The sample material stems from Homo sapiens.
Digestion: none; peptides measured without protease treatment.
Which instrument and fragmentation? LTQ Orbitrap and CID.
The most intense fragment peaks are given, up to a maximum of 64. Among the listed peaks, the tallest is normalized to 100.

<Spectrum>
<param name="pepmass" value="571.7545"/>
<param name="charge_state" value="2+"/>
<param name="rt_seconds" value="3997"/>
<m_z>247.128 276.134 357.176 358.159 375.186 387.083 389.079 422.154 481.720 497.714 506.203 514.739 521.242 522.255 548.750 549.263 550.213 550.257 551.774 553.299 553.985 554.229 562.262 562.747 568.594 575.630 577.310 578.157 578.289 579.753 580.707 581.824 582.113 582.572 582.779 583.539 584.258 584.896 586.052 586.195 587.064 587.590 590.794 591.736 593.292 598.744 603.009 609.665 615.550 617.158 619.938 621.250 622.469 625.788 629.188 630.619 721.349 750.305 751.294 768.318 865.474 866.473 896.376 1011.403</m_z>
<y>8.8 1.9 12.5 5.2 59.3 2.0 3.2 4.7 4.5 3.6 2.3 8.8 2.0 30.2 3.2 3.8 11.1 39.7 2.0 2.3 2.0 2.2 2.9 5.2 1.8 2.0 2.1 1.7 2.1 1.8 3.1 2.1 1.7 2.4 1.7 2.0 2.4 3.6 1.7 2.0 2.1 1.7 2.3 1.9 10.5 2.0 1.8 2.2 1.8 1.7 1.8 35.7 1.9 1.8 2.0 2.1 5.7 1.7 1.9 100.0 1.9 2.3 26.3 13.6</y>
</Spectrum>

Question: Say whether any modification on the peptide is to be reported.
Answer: No reportable modification.

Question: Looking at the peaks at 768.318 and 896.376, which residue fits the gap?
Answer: Subtraction gives 128.058, which matches the residue mass of glutamine (Q) (128.059).

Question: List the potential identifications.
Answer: YEEQAFQDL [0.99]

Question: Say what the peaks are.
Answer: y2 247.128, int. FQ 276.134, y3-H2O 357.176, y3-NH3 358.159, y3 375.186, b3 422.154, y4 522.255, b4 550.213, p-H2O(2+) 562.747, y5 593.292, b5 621.250, y6 721.349, b6-H2O 750.305, b6-NH3 751.294, b6 768.318, b7 896.376, b8 1011.403

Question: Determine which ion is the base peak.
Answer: The signal at m/z 768.318 corresponds to b6, namely the first 6 residues (YEEQAF), charge 1+.

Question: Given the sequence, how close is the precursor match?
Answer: Compared with the calculated m/z (571.7537), the error amounts to +1.5 ppm.